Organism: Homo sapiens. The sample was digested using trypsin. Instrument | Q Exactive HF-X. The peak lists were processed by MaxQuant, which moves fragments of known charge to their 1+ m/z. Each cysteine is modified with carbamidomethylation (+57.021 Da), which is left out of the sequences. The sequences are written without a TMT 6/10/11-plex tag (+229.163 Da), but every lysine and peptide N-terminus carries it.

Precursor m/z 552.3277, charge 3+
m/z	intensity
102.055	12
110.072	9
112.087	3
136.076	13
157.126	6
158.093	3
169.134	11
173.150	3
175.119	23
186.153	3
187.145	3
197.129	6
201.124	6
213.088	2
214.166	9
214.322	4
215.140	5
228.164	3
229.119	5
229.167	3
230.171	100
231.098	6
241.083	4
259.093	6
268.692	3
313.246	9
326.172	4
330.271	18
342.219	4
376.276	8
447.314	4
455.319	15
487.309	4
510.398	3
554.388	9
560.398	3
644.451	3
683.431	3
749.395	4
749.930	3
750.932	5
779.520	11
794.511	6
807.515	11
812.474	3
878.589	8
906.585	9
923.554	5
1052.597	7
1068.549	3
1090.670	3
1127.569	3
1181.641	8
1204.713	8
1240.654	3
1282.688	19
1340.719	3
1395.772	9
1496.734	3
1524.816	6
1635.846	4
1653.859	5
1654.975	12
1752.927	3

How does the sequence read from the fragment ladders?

Taking the precursor at m/z 552.3277 with its charge of 3+, we get a neutral mass of 1653.961 Da.

Stepping through the y ions from the C-terminus, beginning from water plus a proton (19.018):
y1 175.119: +156.101 = R
y 749.395: +574.276 = an unresolved gap
y 1068.549: +319.154 = perhaps R + Y (order unknown)
Subtracting the last y ion from MH+: 586.42 = K(+229.16) with the terminal +229.16

For the b series, read from the N-terminus and start from a proton (1.007):
b2 644.451: +643.444 = perhaps G + K(+229.16), after taking off the terminal +229.16 (order unknown)
b3 807.515: +163.064 = Y
b4 906.585: +99.070 = V
b6 1090.670: +184.085 = perhaps P + S (order unknown)
b7 1204.713: +114.043 = N
What is left from the last b ion to MH+ less water: 432.24 = an unresolved gap

Between the cleavages of b 644.451 and y 1068.549, by the precursor mass: 57.02 = G
Between the cleavages of b 1204.713 and y 175.119, by the precursor mass: 276.14 = perhaps L/I + Y (order unknown)

Result: KGYV[184.085 Da]N[276.14 Da]R, incomplete where a mass is shown.

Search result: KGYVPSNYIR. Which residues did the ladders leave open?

184.085 Da is PS, whose residues add up to 184.085.
276.14 Da is YI, whose residues add up to 276.147.
Its calculated mass is 1653.961 Da, and the precursor gives 1653.961.

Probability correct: 0.99
Ions assigned: 175.119 [y1], 749.395 [y6], 1068.549 [y9], 644.451 [b2], 807.515 [b3], 906.585 [b4], 1090.670 [b6], 1204.713 [b7], 158.093 [y1-NH3], 779.520 [a3], 878.589 [a4], 1654.975 [p], 112.087 [imm. R-NH3], 136.076 [imm. Y], 230.171 [whole tag]